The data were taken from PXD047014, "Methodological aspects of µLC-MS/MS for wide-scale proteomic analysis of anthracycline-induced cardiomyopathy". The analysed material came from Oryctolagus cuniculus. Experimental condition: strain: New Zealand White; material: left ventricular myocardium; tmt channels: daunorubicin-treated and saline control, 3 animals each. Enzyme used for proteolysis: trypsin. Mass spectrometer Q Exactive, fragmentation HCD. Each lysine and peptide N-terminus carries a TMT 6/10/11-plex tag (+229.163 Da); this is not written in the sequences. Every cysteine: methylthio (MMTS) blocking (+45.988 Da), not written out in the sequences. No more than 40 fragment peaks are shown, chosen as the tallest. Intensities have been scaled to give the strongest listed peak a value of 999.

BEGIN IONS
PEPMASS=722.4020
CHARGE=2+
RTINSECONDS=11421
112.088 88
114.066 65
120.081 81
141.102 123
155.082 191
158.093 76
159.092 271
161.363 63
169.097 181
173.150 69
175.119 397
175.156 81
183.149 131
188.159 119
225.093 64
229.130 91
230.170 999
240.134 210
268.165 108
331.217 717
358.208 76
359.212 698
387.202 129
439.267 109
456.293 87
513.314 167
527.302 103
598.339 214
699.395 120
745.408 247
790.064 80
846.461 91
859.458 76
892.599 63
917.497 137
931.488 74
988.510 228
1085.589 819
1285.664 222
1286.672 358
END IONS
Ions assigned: 230.170 -> intact tag, 1085.589 -> y_10, 331.217 -> a_1, 359.212 -> b_1, 175.119 -> y_1, 159.092 -> imm W, 745.408 -> b_5, 988.510 -> b_7, 598.339 -> b_4, 240.134 -> PAA internal, 155.082 -> GP internal, 169.097 -> PA internal, 513.314 -> y_5, 917.497 -> y_8, 387.202 -> PAAF internal, 141.102 -> PA-CO internal, 699.395 -> y_6, 439.267 -> y_4-NH3, 268.165 -> GPL internal, 527.302 -> b_3, 229.130 -> y_2-NH3, 846.461 -> y_7, 112.088 -> imm R-NH3, 456.293 -> y_4, 120.081 -> imm F, 158.093 -> y_1-NH3, 931.488 -> b_6
Suggested sequence: EPAAFWGPLAR - 99%
Modifications: only the fixed ones; Formula: C66[13C]4H103N16[15N]O16; Theoretical neutral mass: 1442.7873 Da; Precursor mass error: +1.5 ppm; Explained intensity: 82%; Bonds covered: 7 of 10; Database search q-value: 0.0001; From protein: Propionate--CoA ligase (ACSS1, G1T4S6); Protein positions: 69-79; Species: Oryctolagus cuniculus; Precursor neutral mass: 1442.789 Da; Stretches of unproven order: P2-A3, P8-A10